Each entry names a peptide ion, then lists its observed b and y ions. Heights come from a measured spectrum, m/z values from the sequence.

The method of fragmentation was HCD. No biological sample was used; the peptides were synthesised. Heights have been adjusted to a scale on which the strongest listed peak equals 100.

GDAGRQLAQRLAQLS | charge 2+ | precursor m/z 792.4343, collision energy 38
106.050 3 y1
173.056 4 b2
219.134 5 y2
244.093 3 b3
301.114 1 b4
347.193 1 y3
385.201 1 b8++
449.230 2 b9++
457.215 8 b5
527.281 7 b10++
585.274 3 b6
619.342 3 b12++
642.381 1 y11++
670.891 2 y12++
683.371 6 b13++
687.415 4 y6
698.358 6 b7
706.410 100 y13++
739.913 4 b14++
763.924 1 y14++
769.395 9 b8
815.473 3 y7
886.510 10 y8
897.454 4 b9
999.595 8 y9
1127.653 10 y10

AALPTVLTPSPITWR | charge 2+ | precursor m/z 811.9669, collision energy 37
143.081 4 b2
175.119 11 y1
256.166 6 b3
353.218 1 b4
361.198 4 y2
428.737 1 y7++
454.266 1 b5
462.246 5 y3
479.261 1 y8++
553.334 3 b6
672.383 10 y5
759.415 7 y6
856.468 100 y7
957.515 43 y8
1070.599 48 y9
1169.668 13 y10
1270.715 8 y11
1367.768 16 y12

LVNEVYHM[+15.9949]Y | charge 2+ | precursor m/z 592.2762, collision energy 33
182.081 97 y1
213.160 56 b2
327.203 15 b3
329.117 22 y2
466.175 92 y3
629.239 67 y4
728.307 41 y5
857.350 19 y6
971.393 100 y7
1070.461 22 y8

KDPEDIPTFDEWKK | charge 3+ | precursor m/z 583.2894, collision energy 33
147.113 29 y1
231.147 1 y3++
235.616 1 b4++
244.129 52 b2
275.208 27 y2
293.129 3 b5++
295.668 1 y4++
341.182 3 b3
349.671 1 b6++
353.182 3 y5++
398.198 2 b7++
426.716 12 y6++
448.722 1 b8++
461.287 23 y3
470.225 13 b4
477.240 4 y7++
525.766 77 y8++
582.308 2 y9++
585.251 100 b5
590.330 15 y4
639.822 1 y10++
698.336 64 b6
704.343 1 y11++
705.357 22 y5
752.870 7 y12++
801.378 1 b13++
810.383 2 y13++
852.425 31 y6
896.436 4 b8
953.473 26 y7
1050.526 38 y8
1163.609 1 y9

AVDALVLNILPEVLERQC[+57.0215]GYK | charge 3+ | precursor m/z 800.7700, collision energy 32
147.113 9 y1
171.113 28 b2
286.140 69 b3
310.176 3 y2
357.177 53 b4
367.198 4 y3
470.261 40 b5
527.228 4 y4
569.329 11 b6
576.795 2 y9++
641.316 3 y10++
689.843 64 y11++
746.385 40 y12++
802.927 13 y13++
811.388 10 y6
859.948 40 y14++
916.490 69 y15++
940.431 7 y7
966.025 43 y16++
1022.567 14 y17++
1053.515 9 y8
1058.085 6 y18++
1115.599 16 y19++
1152.583 6 y9
1281.626 5 y10
1378.678 100 y11
1491.762 17 y12
1604.846 3 y13
1718.889 3 y14

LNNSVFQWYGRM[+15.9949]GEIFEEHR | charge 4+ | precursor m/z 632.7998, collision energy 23
156.593 1 y2++
175.119 5 y1
228.134 44 b2
312.178 5 y2
342.177 7 b3
359.169 9 y5++
415.711 5 y6++
429.209 5 b4
441.220 6 y3
459.551 2 y11+++
513.905 6 y12+++
528.278 9 b5
570.263 19 y4
575.932 11 y13+++
618.618 6 y14+++
660.312 2 y10++
667.641 61 y15+++
675.346 2 b6
688.822 24 y11++
700.663 36 y16+++
717.331 23 y5
729.674 34 y17+++
767.688 100 y18+++
770.354 34 y12++
803.405 5 b7
805.703 50 y19+++
830.416 7 y6
849.888 8 b14++
863.394 40 y13++
906.430 4 b15++
927.423 15 y14++
1000.957 25 y15++
1050.491 4 y16++
1094.007 2 y17++

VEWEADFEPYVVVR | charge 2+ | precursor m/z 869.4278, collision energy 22
175.119 8 y1
229.118 16 b2
274.187 15 y2
373.256 31 y3
415.198 21 b3
472.324 6 y4
544.240 33 b4
615.277 23 b5
635.388 3 y5
730.304 27 b6
732.440 100 y6
755.372 98 y12++
819.894 6 y13++
861.483 65 y7
877.373 25 b7
1006.415 37 b8
1008.551 53 y8
1123.578 72 y9
1194.615 82 y10
1266.531 1 b10
1323.658 33 y11
1365.600 11 b11
1464.668 6 b12
1509.737 12 y12
1563.737 2 b13

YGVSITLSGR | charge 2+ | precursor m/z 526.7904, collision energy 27
175.119 1 y1
221.092 39 b2
232.140 4 y2
267.156 1 y5++
319.172 12 y3
320.160 17 b3
323.698 2 y6++
367.214 1 y7++
407.193 8 b4
416.748 5 y8++
432.257 15 y4
520.277 3 b5
533.304 70 y5
621.324 1 b6
646.388 30 y6
733.420 100 y7
734.408 22 b7
832.489 15 y8
889.510 23 y9